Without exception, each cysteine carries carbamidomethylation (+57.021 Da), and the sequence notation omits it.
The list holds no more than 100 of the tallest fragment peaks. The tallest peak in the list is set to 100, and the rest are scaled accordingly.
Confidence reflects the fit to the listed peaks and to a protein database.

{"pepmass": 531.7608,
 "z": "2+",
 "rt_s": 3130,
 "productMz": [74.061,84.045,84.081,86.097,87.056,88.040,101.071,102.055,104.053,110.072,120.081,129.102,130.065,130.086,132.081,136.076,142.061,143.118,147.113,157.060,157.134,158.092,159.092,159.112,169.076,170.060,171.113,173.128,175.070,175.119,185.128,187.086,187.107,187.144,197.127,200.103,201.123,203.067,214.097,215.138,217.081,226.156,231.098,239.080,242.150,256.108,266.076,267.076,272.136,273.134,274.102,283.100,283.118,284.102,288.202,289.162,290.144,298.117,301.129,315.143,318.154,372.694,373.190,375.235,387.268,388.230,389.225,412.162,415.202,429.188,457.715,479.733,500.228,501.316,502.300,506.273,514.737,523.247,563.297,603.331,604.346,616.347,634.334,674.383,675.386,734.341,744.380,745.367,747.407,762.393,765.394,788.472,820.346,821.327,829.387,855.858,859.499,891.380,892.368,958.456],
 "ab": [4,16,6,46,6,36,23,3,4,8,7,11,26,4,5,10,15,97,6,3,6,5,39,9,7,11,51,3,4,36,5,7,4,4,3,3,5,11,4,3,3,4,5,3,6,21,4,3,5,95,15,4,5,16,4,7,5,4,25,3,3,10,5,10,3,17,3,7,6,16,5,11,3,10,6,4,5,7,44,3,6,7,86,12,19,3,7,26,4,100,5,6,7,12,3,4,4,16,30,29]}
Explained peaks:
- immonium Q-NH3, 84.045
- immonium L/I, 86.097
- a1, 87.056
- immonium Q, 101.071
- immonium M, 104.053
- y1-NH3, 158.092
- immonium W, 159.092
- int(SL-CO), 173.128
- y1, 175.119
- int(QA), 200.103
- int(SL), 201.123
- a2, 273.134
- b2-H2O, 283.118
- b2-NH3, 284.102
- y2, 288.202
- b2, 301.129
- int(WQ), 315.143
- y7-H2O++, 372.694
- y7-NH3++, 373.190
- y3, 375.235
- b3-NH3, 412.162
- b3, 429.188
- b4, 500.228
- y4, 506.273
- precursor-NH3++, 523.247
- y5, 563.297
- y6, 634.334
- y7-H2O, 744.380
- y7-NH3, 745.367
- y7, 762.393
Peptide call: NWQAGMSLR - confident, 99%
PTMs: none | Chemical formula: C45H71N15O13S | Mass error: -0.6 ppm | Intensity explained: 49% | Bonds covered: 7 of 8 | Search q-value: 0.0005 | Order not shown by the fragments: N1-W2

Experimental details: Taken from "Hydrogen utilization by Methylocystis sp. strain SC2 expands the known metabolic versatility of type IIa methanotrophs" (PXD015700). The sample was prepared from Methylocystis hydrogenophila. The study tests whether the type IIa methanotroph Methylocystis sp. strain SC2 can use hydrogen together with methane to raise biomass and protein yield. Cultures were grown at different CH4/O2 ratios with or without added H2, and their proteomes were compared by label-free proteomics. Peptides were produced with trypsin as the protease. Mass spectrometer used: Q Exactive.